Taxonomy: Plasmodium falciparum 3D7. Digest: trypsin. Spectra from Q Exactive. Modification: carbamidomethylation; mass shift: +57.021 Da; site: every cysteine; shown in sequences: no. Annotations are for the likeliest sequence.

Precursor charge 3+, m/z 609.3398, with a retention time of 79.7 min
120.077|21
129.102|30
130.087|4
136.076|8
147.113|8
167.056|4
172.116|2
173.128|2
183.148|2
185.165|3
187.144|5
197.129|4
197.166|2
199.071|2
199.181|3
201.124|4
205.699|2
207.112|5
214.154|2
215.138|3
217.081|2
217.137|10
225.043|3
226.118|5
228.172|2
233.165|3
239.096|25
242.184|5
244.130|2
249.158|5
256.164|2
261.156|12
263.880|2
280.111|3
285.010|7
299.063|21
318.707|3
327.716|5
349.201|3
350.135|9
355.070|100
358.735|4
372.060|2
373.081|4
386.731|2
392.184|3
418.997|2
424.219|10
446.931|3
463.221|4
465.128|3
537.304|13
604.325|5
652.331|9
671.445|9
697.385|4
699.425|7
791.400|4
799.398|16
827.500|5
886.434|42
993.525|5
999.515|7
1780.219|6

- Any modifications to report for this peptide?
  No.

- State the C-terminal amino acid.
  K (lysine).

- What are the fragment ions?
  y1-H2O (129.102); y1-NH3 (130.087); imm(Y) (136.076); y1 (147.113); b2 (242.184); y2-NH3 (244.130); y2 (261.156); int SFD (350.135); int DLY (392.184); y3 (424.219); int LSFD (463.221); y4 (537.304); y5 (652.331); y6 (799.398); b7 (827.500); y7 (886.434); y8 (999.515)

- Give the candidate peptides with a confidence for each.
  KLKDTLQLSFDLYNK 0.99

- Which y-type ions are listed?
  y1, y2, y3, y4, y5, y6, y7 and y8.

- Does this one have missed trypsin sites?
  The peptide has 2, after K1 and K3.

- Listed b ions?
  b2 and b7.

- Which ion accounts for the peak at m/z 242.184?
  Identity of m/z 242.184: b2 - the first 2 residues (KL), charge 1+.